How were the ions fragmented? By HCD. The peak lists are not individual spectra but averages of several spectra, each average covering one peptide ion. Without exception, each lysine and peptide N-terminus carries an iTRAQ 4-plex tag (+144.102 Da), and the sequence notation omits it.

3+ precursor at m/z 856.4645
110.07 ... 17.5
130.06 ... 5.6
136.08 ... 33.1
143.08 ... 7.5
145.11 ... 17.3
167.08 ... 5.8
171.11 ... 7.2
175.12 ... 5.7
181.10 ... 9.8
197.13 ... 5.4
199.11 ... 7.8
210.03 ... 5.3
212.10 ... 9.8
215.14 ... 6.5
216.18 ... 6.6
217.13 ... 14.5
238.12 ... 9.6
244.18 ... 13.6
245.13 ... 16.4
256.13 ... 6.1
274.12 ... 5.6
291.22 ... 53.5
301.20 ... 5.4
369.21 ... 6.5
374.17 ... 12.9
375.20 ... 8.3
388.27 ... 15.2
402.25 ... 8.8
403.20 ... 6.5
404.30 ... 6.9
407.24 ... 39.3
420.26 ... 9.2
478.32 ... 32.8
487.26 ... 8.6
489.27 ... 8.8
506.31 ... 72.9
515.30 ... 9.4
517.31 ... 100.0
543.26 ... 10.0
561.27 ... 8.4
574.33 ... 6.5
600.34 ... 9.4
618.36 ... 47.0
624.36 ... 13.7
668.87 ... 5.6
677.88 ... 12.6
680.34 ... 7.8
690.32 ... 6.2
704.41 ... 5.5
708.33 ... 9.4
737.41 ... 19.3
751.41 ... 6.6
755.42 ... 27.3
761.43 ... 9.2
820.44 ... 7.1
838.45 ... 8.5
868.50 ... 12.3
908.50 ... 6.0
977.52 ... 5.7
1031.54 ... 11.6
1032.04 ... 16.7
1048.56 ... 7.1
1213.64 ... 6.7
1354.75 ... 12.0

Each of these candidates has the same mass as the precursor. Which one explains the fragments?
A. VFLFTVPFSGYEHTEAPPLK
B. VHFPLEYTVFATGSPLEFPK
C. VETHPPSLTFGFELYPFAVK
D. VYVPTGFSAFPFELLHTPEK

Answer: D
The b and y ion matches total 4 for A, 3 for B, 4 for C and 17 for D.

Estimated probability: 0.99
Fragment ions:
| m/z | ion |
|---|---|
| 110.07 | imm. H |
| 136.08 | imm. Y |
| 145.11 | cleaved tag |
| 171.11 | internal-PT-CO |
| 181.10 | internal-PT-H2O |
| 197.13 | internal-VP |
| 199.11 | internal-PT |
| 216.18 | a1 |
| 217.13 | internal-FP-CO |
| 238.12 | internal-PTG-H2O |
| 244.18 | b1 |
| 245.13 | internal-FP |
| 256.13 | internal-PTG |
| 291.22 | y1 |
| 369.21 | y5-H2O^2+ |
| 374.17 | internal-PFE |
| 402.25 | y2-H2O |
| 403.20 | internal-PTGF |
| 407.24 | b2 |
| 420.26 | y2 |
| 478.32 | a3 |
| 487.26 | internal-PFEL |
| 506.31 | b3 |
| 517.31 | y3 |
| 561.27 | internal-PTGFSA |
| 600.34 | y4-H2O |
| 618.36 | y4 |
| 668.87 | y10-H2O^2+ |
| 677.88 | y10^2+ |
| 704.41 | b5 |
| 737.41 | y5-H2O |
| 751.41 | y11^2+ |
| 755.42 | y5 |
| 761.43 | b6 |
| 868.50 | y6 |
| 908.50 | b7 |
| 977.52 | b8-H2O |
| 1031.54 | y17^2+ |
| 1032.04 | y17^2+ isotope |
| 1048.56 | b9-H2O |
| 1213.64 | b10 |
| 1354.75 | y10 |